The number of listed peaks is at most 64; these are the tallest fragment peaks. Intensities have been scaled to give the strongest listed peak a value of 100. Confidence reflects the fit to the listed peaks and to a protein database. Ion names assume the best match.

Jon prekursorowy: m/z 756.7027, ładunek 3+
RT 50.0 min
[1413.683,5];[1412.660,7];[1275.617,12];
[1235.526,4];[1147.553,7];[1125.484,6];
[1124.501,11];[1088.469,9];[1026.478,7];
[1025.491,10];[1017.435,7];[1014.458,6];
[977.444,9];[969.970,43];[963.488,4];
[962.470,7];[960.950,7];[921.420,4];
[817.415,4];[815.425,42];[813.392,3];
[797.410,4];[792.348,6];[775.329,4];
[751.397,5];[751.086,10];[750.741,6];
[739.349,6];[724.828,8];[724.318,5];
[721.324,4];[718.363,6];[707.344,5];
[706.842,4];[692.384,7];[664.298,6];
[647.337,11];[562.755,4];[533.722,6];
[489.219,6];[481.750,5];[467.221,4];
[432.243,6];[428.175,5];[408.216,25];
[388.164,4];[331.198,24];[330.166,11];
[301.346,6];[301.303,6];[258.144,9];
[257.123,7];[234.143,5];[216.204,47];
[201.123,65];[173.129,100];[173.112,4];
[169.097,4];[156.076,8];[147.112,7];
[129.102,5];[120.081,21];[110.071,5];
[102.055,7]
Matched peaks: 102.055 immonium E, 110.071 immonium H, 120.081 immonium F, 129.102 y1-H2O, 147.112 y1, 169.097 int. PA, 173.129 a2, 201.123 b2, 234.143 y2, 257.123 int. AGGA, 330.166 b3, 331.198 y3, 408.216 y8 2+, 428.175 int. PSEN, 432.243 y4, 481.750 y9 2+, 647.337 y6, 664.298 int. PSENVH, 706.842 y15 2+, 707.344 y15 2+ 13C, 718.363 y7, 797.410 y8-H2O, 813.392 y17 2+, 815.425 y8, 960.950 b20-NH3 2+, 969.970 y20 2+, 1025.491 y21-H2O 2+, 1147.553 y12, 1275.617 y14
Putative peptide: SLEPSENVHGAGGAFPASQTPSK - 99%
Theoretical neutral mass: 2267.0818 Da
Precursor error: +2.0 ppm
Intensity explained: 65%
Protein match: Proto-oncogene tyrosine-protein kinase Src (Src, P05480)
Observed mass: 2267.086 Da
Residues the ladder does not order: S1-L2, P4-E6, N7-V8, G10-A11, G12-A14, S18-Q19

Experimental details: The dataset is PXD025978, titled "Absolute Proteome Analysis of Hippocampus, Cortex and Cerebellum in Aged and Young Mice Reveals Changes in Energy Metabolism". Sample: Mus musculus. Sample details: strain: C57BL/10J; extract: SDS lysate, MED FASP LysC and trypsin digest. Digestion protease: trypsin. MS2 spectra: HCD, acquired on Q Exactive HF.